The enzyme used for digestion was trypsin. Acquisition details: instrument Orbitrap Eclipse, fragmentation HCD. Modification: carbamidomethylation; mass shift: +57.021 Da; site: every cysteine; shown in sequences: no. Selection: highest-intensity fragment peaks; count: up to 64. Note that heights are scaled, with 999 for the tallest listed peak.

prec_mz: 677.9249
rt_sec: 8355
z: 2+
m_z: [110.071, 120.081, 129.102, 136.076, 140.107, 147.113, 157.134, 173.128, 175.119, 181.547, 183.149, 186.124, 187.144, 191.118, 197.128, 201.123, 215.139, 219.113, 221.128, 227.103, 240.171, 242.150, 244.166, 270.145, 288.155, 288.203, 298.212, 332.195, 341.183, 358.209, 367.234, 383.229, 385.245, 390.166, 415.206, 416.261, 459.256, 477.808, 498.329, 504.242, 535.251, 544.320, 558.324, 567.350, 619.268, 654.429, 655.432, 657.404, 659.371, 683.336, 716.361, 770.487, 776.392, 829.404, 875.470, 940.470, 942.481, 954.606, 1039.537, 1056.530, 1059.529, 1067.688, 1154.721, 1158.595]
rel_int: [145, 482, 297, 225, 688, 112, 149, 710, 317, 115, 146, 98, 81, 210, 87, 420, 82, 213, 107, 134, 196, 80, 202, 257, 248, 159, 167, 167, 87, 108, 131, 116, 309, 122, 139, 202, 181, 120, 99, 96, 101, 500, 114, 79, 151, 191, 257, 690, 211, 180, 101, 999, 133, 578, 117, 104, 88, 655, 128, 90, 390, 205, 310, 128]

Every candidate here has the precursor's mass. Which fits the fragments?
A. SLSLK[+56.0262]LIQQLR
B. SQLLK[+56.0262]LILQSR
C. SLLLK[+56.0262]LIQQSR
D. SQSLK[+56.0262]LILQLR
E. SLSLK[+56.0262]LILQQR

Option A. A count of matched b and y ions gives 12 for A, 1 for B, 3 for C, 3 for D and 10 for E.

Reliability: 90%
Peak labels: {"173.128": "a2+", "175.119": "y1+", "201.123": "b2+", "242.150": "IQ internal", "270.145": "b3-H2O+", "288.155": "b3+", "288.203": "y2+", "298.212": "LK[+56.0262] internal", "367.234": "SLK[+56.0262]-H2O internal", "383.229": "b4-H2O+", "385.245": "SLK[+56.0262] internal", "416.261": "y3+", "477.808": "y7++", "498.329": "LSLK[+56.0262] internal", "544.320": "y4+", "567.350": "b5-H2O+", "657.404": "y5+", "770.487": "y6+", "954.606": "y7+", "1067.688": "y8+", "1154.721": "y9+"}